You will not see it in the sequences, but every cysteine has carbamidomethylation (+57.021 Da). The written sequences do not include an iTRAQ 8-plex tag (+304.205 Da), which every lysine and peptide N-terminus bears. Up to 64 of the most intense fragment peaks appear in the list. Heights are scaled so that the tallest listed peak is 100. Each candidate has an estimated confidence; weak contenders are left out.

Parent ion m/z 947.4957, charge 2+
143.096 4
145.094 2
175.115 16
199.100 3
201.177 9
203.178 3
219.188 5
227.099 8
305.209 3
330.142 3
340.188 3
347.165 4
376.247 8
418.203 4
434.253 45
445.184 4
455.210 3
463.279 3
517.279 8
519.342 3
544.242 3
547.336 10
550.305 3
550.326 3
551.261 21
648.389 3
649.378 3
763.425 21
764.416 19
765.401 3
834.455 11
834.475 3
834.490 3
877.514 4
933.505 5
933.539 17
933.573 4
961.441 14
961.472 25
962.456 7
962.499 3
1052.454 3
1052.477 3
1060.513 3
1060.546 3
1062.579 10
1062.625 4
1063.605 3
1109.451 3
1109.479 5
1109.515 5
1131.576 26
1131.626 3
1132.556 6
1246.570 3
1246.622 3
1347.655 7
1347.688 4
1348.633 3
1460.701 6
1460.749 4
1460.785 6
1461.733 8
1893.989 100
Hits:
1) EITDAVPMSEVAGDR (near certain)
Modified residues: only the fixed ones
Error: +16.5 ppm
Matched intensity: 27%
Cleavages seen: 9 of 14
Organism: Arachis hypogaea
Precursor neutral mass: 1892.977 Da
Stretches of unproven order: P7-E10, G13-R15
Explained peaks:
- 305.209: tag ion
- 330.142: y3-NH3
- 347.165: y3
- 418.203: y4
- 434.253: b1
- 517.279: y5
- 519.342: a2
- 544.242: int(PMSEV)
- 547.336: b2
- 648.389: b3
- 763.425: b4
- 834.455: b5
- 933.505: b6
- 961.441: y9
- 1060.513: y10
- 1246.570: y12
- 1460.701: y14

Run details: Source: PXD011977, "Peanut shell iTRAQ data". This sample is of Arachis hypogaea origin. Recorded for this sample: run type: fraction series; material: shell; extract: high-pH reversed-phase peptide fraction; itraq channels: mixed treatment conditions. The digestion used trypsin. Spectra from TripleTOF 5600.